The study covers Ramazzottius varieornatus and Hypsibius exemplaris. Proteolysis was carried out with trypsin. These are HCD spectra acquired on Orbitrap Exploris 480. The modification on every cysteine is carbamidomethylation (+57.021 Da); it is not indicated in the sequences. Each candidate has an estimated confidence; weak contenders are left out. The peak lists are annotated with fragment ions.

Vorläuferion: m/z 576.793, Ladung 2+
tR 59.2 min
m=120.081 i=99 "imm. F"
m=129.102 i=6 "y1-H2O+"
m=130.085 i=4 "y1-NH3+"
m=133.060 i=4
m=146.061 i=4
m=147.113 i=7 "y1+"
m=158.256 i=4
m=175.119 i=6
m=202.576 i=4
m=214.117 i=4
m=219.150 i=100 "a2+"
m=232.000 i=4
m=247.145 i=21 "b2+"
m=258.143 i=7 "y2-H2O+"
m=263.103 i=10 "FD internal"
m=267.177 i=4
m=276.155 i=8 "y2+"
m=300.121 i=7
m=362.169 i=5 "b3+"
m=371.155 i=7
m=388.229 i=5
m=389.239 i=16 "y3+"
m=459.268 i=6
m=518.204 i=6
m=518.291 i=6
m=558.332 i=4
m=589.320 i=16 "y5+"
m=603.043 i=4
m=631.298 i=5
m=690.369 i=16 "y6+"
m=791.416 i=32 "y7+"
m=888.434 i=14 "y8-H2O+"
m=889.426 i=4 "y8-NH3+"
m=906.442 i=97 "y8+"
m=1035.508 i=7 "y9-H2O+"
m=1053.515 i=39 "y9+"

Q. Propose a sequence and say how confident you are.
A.
1. VFDTTAELEK (99%)

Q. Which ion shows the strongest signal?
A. What appears at m/z 219.150 is a2+, namely the first 2 residues (VF), charge 1+, minus CO.

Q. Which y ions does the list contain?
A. y1, y2, y3, y5, y6, y7, y8 and y9.

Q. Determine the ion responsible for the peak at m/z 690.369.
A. The peak at m/z 690.369 is the ion y6+, which here means the last 6 residues (TAELEK), charge 1+.

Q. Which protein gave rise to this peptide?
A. 6-phosphogluconolactonase (BV898_08848, A0A1W0WP55, Hypsibius exemplaris), residues 9 to 18.